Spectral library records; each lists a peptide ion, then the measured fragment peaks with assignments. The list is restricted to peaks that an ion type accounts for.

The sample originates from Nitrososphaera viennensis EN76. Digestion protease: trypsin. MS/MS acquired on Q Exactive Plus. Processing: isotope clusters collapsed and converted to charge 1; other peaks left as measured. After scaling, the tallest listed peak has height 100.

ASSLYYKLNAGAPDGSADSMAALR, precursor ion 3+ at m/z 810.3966
175.119	6	y1+
185.092	6	internal PD-CO
213.087	15	internal PD
228.098	10	b3-H2O+
243.109	1	internal NAG
246.108	2	b3+
270.108	7	internal PDG
288.203	2	y2+
292.165	2	internal YK
314.146	2	internal NAGA
331.197	2	a4+
341.182	5	b4-H2O+
357.141	3	internal PDGS
359.193	3	b4+
359.240	4	y3+
428.178	2	internal PDGSA
430.277	6	y4+
504.244	2	b5-H2O+
543.203	4	internal PDGSAD
561.318	4	y5+
648.351	22	y6+
763.377	21	y7+
834.414	18	y8+
921.447	9	y9+
926.492	2	b8+
978.468	34	y10+
1040.538	2	b9+
1093.494	22	y11+
1168.604	2	b11+
1172.536	12	y12-H2O+
1190.547	100	y12+
1239.638	9	b12+
1318.604	3	y14+
1503.684	3	y16+
Conf.: confident